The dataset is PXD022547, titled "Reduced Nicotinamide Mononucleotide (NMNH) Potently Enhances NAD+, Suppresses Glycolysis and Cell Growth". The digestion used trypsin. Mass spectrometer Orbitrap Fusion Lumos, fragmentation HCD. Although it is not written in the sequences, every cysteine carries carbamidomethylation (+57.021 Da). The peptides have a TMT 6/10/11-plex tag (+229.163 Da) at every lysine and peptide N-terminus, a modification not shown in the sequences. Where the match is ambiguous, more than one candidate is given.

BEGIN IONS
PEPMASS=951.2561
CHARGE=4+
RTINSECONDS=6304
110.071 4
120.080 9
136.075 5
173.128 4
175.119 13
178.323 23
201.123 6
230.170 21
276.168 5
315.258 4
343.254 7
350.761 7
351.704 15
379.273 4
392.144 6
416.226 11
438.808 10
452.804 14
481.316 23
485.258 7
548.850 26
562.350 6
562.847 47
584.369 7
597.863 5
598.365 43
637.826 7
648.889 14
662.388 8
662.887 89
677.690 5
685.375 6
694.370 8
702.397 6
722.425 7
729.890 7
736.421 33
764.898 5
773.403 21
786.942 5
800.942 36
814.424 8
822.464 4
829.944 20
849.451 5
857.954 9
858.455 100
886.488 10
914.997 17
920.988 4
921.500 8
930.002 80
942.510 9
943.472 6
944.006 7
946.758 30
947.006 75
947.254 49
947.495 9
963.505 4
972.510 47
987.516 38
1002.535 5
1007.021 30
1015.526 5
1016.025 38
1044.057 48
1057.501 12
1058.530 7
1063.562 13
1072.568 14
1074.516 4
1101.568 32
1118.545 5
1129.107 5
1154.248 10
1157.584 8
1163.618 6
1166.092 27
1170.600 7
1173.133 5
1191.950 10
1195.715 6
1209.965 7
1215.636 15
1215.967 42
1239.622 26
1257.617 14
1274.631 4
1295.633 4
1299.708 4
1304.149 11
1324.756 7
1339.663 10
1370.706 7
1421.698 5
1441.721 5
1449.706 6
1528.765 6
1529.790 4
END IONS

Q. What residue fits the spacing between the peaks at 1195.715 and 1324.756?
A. The gap is 129.041, which matches glutamate (E), residue mass 129.043.

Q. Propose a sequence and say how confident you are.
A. LKGFGYAEFEDLDSLLSALSLNEESLGNRR, 99%

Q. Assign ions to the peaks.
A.
- imm. F, 120.080
- imm. Y, 136.075
- internal SL-CO, 173.128
- y1, 175.119
- internal SL, 201.123
- cleaved tag, 230.170
- a1, 315.258
- b1, 343.254
- b2++, 350.761
- y6++, 351.704
- b3++, 379.273
- internal FED, 392.144
- y7++, 416.226
- b4++, 452.804
- b5++, 481.316
- y4-NH3, 485.258
- b6++, 562.847
- b7++, 598.365
- y11++, 637.826
- b8++, 662.887
- y6-NH3, 685.375
- y12++, 694.370
- y6, 702.397
- y13++, 729.890
- b9++, 736.421
- y14-NH3++, 764.898
- y14++, 773.403
- b10++, 800.942
- y7-NH3, 814.424
- y15++, 829.944
- b11-H2O++, 849.451
- b11++, 858.455
- y16++, 886.488
- b12++, 914.997
- y17-H2O++, 920.988
- y17++, 930.002
- parent-H2O++++, 946.758
- parent-NH3++++, 947.006
- parent-NH3++++ M+1, 947.254
- b13-H2O++, 963.505
- b13++, 972.510
- y18++, 987.516
- b14-H2O++, 1007.021
- b14++, 1016.025
- y19++, 1044.057
- y9-NH3, 1057.501
- b15-H2O++, 1063.562
- b15++, 1072.568
- y9, 1074.516
- y20++, 1101.568
- b16++, 1129.107
- y21-NH3++, 1157.584
- b17-H2O++, 1163.618
- y21++, 1166.092
- b7, 1195.715
- b29+++, 1209.965
- y22++, 1239.622
- y11-NH3, 1257.617
- y11, 1274.631
- y23-NH3++, 1295.633
- y23++, 1304.149
- b8, 1324.756
- y24++, 1339.663
- y12-NH3, 1370.706
- y26++, 1449.706
- y14-NH3, 1528.765

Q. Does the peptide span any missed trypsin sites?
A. The sequence shows 2: after K2 and R29.

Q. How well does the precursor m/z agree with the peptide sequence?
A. The expected m/z is 951.2570, making the error -1.0 ppm.

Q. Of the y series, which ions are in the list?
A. y1, y6, y7, y9, y11, y12, y13, y14, y15, y16, y17, y18, y19, y20, y21, y22, y23, y24 and y26.

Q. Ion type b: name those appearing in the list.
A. b1, b2, b3, b4, b5, b6, b7, b8, b9, b10, b11, b12, b13, b14, b15, b16 and b29.